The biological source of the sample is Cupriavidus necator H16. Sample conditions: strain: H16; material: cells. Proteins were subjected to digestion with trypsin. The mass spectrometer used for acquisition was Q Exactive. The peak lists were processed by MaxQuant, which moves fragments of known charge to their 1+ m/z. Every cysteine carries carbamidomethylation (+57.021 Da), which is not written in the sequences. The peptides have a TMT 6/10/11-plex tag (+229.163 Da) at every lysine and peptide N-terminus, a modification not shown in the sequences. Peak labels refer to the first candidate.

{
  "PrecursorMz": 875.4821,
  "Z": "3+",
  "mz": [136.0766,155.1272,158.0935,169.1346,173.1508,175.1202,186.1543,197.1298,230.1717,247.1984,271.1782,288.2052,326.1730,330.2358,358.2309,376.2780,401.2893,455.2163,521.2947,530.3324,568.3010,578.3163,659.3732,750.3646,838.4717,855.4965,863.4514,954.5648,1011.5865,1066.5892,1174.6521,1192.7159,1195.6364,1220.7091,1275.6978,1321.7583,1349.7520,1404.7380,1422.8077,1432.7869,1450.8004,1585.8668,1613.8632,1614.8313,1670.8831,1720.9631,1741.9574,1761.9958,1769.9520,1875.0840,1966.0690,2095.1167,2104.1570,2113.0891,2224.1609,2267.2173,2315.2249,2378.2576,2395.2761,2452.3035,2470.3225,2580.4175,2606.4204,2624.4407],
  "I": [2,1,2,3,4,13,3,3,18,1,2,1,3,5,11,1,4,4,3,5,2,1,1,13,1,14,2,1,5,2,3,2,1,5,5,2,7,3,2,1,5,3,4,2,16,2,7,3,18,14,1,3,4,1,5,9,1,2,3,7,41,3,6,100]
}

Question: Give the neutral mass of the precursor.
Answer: From (m/z − 1.00728) × 3 we get 2623.424 Da.

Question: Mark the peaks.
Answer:
136.0766,immonium Y
158.0935,y1-NH3
169.1346,int. VP-CO
175.1202,y1
197.1298,int. VP
230.1717,intact tag
271.1782,y2-NH3
288.2052,y2
326.1730,int. PVE
330.2358,a1
358.2309,b1
401.2893,y3
455.2163,int. PVEE
521.2947,b2
530.3324,y4
568.3010,int. PVEEI
578.3163,b3
659.3732,y5
750.3646,b5
838.4717,y7-NH3
855.4965,y7
863.4514,b6
954.5648,y8
1011.5865,y9
1174.6521,y10
1192.7159,a7
1220.7091,b7
1275.6978,y11
1321.7583,a8
1349.7520,b8
1404.7380,y12
1422.8077,a9
1432.7869,b9-H2O
1450.8004,b9
1585.8668,a10
1613.8632,b10
1670.8831,b11
1741.9574,a12
1761.9958,y13
1769.9520,b12
1875.0840,y14
1966.0690,b14
2095.1167,b15
2104.1570,y17
2224.1609,b16
2267.2173,y18
2624.4407,p

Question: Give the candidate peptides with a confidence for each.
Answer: QYGGDIKETYGVPVEEILR
Confidence in the match: very high

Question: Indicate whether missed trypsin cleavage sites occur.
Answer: Count: 1. Location: after K7.

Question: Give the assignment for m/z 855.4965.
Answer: m/z 855.4965 is y7: the last 7 residues (PVEEILR), charge 1+.